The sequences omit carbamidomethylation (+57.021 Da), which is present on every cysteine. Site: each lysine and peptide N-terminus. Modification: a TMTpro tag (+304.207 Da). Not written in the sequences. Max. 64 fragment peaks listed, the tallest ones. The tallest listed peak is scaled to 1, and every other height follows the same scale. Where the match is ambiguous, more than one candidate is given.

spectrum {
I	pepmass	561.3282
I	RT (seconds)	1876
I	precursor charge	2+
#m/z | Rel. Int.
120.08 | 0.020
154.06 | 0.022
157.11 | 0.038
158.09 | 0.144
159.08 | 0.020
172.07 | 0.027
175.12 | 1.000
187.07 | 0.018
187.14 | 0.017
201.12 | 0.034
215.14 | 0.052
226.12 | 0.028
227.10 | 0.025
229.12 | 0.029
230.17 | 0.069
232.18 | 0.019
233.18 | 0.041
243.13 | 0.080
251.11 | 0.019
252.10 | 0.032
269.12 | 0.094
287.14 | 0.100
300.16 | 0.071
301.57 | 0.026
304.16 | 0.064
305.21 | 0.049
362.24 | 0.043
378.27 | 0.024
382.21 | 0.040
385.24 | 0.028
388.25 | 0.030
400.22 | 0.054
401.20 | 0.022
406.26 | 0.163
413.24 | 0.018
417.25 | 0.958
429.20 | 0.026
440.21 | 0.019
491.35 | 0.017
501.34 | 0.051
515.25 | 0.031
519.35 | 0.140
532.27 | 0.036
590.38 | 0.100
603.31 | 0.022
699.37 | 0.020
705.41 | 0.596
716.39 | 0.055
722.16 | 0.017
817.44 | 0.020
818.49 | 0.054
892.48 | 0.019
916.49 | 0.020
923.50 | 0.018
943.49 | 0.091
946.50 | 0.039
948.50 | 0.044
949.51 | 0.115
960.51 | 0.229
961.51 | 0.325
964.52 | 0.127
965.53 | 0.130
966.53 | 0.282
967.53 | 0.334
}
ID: TLADIER
Match confidence: fair, 70%
Runners-up: TLADLER, speculative, 25%
The I/L forms fit the peaks equally well.
Fragment matches, assuming the first:
mz,ion
157.11,y1-H2O+
158.09,y1-NH3+
159.08,internal-AD-CO
175.12,y1+
187.07,internal-AD
201.12,internal-DI-CO
215.14,internal-IE-CO
229.12,internal-DI
243.13,internal-IE
287.14,y2-NH3+
300.16,internal-LAD
304.16,y2+
305.21,tag ion
378.27,a1+
400.22,y3-NH3+
406.26,b1+
413.24,internal-LADI
417.25,y3+
429.20,internal-ADIE
491.35,a2+
501.34,b2-H2O+
515.25,y4-NH3+
519.35,b2+
532.27,y4+
590.38,b3+
603.31,y5+
699.37,y6-NH3+
705.41,b4+
716.39,y6+
818.49,b5+

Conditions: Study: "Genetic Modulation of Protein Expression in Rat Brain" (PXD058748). The sample was prepared from Rattus norvegicus. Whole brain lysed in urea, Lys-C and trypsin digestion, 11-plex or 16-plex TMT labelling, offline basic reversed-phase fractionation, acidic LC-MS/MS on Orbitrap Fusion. Proteolysis was carried out with trypsin. Recorded with HCD fragmentation (instrument: Orbitrap Fusion).